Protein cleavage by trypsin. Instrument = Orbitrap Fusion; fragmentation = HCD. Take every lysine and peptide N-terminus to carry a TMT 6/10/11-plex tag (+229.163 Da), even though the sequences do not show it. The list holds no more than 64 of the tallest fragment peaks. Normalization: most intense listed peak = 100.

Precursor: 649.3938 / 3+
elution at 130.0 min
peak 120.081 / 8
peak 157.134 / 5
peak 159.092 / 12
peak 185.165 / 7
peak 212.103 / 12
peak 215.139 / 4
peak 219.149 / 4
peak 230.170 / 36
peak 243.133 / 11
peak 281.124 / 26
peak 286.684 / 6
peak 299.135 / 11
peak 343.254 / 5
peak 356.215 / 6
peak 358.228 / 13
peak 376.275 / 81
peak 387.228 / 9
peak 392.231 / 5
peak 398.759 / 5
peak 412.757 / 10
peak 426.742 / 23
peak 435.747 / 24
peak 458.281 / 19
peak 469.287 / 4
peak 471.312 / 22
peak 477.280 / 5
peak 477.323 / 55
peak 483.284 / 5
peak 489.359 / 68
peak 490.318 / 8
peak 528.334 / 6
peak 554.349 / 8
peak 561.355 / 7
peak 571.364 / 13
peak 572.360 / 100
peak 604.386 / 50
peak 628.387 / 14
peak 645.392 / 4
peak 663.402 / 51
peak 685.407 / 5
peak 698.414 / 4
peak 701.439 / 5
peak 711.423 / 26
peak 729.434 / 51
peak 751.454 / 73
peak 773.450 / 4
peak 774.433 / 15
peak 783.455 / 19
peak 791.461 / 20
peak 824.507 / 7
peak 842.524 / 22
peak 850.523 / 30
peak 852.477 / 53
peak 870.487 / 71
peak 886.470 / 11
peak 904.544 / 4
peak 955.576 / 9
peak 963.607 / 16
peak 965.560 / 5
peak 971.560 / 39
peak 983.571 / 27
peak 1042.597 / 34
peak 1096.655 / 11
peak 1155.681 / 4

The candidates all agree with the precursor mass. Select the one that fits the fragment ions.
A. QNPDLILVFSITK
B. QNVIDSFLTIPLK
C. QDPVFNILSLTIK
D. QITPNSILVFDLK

D, which is QITPNSILVFDLK. The counts of b and y ions that match are 5 for A, 4 for B, 3 for C and 13 for D.

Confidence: high, 99%
Interpreted peaks: 120.081 is immonium F, 212.103 is internal-PN, 215.139 is internal-IT, 230.170 is whole tag, 281.124 is internal-PNS-H2O, 299.135 is internal-PNS, 358.228 is b1, 376.275 is y1, 471.312 is b2, 489.359 is y2, 554.349 is b3-H2O, 572.360 is b3, 604.386 is y3, 729.434 is y11-H2O^2, 751.454 is y4, 783.455 is b5, 850.523 is y5, 852.477 is b6-H2O, 870.487 is b6, 955.576 is a7, 963.607 is y6, 965.560 is b7-H2O, 983.571 is b7, 1096.655 is b8
Further peaks fit a co-eluting peptide: LDLGTLEAIQWTK/3 at m/z 649.38, with 458.281 is b2, 477.323 is y2, 571.364 is b3, 628.387 is b4, 663.402 is y3, 791.461 is y4, 904.544 is y5, 971.560 is b7, 1042.597 is b8, 1155.681 is b9